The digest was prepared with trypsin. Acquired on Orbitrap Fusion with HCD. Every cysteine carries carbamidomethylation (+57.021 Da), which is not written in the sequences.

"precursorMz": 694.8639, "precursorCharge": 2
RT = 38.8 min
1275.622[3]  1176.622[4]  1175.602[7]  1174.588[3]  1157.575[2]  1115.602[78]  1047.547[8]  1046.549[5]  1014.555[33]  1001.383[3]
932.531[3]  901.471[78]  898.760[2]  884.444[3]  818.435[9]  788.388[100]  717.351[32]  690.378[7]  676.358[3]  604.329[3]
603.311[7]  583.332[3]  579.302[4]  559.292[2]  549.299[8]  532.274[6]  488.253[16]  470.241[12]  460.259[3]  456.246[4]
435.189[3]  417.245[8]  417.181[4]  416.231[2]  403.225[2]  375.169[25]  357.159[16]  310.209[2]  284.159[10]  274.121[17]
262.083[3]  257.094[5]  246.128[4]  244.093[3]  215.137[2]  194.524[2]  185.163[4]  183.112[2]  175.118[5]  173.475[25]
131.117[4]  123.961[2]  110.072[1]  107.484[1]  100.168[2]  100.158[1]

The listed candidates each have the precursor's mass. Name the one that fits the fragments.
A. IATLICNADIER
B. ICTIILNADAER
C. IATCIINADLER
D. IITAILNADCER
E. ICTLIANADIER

Choose E, ICTLIANADIER. Matches among the b and y ions: 6 for A, 9 for B, 7 for C, 2 for D and 13 for E.

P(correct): 0.99
Annotated peaks: {"788.388": "y7", "1115.602": "y10", "901.471": "y8", "1014.555": "y9", "717.351": "y6", "375.169": "b3", "274.121": "b2", "357.159": "b3-H2O", "488.253": "b4", "470.241": "b4-H2O", "417.245": "y3", "549.299": "y10-H2O(2+)", "603.311": "y5", "532.274": "y4", "175.118": "y1", "246.128": "a2", "1275.622": "y11", "460.259": "a4", "262.083": "internal-CT", "884.444": "y8-NH3", "215.137": "internal-TL"}